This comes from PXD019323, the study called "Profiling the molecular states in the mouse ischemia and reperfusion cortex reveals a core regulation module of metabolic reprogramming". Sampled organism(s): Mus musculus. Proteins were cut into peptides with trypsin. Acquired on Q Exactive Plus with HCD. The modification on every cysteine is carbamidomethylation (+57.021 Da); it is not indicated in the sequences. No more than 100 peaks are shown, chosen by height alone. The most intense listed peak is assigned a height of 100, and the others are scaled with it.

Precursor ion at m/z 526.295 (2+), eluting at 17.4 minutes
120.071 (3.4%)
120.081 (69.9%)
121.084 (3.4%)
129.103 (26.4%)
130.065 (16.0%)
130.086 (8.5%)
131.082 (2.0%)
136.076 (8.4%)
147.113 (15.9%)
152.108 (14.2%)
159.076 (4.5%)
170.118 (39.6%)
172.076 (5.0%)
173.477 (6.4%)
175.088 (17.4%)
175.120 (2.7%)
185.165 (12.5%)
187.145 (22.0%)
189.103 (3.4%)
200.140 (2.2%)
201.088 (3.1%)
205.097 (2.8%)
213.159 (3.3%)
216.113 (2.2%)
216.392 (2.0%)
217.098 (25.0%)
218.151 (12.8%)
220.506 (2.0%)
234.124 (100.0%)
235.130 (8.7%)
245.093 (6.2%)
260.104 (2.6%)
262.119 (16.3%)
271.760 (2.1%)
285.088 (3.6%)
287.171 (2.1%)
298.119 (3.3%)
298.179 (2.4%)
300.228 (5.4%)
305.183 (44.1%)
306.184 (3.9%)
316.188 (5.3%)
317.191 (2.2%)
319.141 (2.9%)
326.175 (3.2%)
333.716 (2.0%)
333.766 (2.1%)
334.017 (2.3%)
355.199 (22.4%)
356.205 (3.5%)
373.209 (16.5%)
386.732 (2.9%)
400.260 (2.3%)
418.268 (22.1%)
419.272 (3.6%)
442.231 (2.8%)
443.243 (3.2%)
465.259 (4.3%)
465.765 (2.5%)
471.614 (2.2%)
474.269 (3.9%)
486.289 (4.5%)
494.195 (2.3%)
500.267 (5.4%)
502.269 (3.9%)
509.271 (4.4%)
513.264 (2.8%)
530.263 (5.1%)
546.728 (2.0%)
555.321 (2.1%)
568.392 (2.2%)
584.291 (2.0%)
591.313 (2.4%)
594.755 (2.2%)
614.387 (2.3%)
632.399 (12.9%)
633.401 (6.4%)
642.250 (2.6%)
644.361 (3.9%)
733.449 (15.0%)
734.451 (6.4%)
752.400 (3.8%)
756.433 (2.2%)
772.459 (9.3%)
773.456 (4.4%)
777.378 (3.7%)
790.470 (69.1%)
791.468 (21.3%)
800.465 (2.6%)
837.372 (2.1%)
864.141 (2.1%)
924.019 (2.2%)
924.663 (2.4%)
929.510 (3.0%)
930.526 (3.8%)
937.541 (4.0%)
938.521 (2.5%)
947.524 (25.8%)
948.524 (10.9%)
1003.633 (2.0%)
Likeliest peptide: NFGTK[+86.0368]ISAK (fairly confident, 90%)
Mods: hydroxyisobutyrylation on K5; Chemical formula: C47H78N12O15; Matched intensity: 62%; Backbone bonds with an ion: 8 of 8; Protein match: ATP-dependent 6-phosphofructokinase, platelet type (Pfkp, Q9WUA3); Organism: Mus musculus; Residues whose order the peaks leave open: none
Assignments:
a2+ 234.124
immonium F 120.081
y7+ 790.470
y3+ 305.183
y1-H2O+ 129.103
internal GTK[+86.0368]-H2O 355.199
y4+ 418.268
y7+ iso1 791.468
internal GTK[+86.0368] 373.209
b2+ 262.119
y1+ 147.113
y6+ 733.449
y5+ 632.399
y2+ 218.151
y7-H2O+ 772.459
a2+ iso1 235.130
y1-NH3+ 130.086
y5+ iso1 633.401
y6+ iso1 734.451
b2-NH3+ 245.093
internal TK[+86.0368] 316.188
internal GT 159.076
y7-H2O+ iso1 773.456
y8+ 937.541
y3+ iso1 306.184
y4+ iso1 419.272
internal GTK[+86.0368]-H2O iso1 356.205
immonium F iso1 121.084
b3+ 319.141
y7-H2O++ 386.732
internal FG 205.097
internal TK[+86.0368]-H2O 298.179
y5-H2O+ 614.387
y4-H2O+ 400.260
y2-H2O+ 200.140
internal TK[+86.0368] iso1 317.191
y3-H2O+ 287.171
internal GT-CO 131.082